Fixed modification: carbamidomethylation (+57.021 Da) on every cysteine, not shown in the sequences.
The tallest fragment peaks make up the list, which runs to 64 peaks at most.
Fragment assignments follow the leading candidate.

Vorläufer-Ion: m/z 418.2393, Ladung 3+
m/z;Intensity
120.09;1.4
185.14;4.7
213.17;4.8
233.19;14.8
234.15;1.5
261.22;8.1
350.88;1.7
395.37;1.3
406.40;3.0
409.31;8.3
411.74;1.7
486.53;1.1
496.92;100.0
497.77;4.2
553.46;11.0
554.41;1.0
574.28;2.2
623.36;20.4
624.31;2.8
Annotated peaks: 233.19 a2+ | 261.22 b2+ | 496.92 y8++ | 553.46 y9++ or b4+
Candidate peptides:
1. FLYEIVANKR	60%
Precursor neutral mass: 1251.696 Da

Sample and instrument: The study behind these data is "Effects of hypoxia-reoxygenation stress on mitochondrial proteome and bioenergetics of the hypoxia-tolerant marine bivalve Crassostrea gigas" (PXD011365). Sample: Magallana gigas. Sample details: material: gill mitochondria; extract: phosphoprotein-enriched mitochondrial proteins. The sample was digested using trypsin. Fragments were measured at unit resolution, so match them within 0.5 m/z.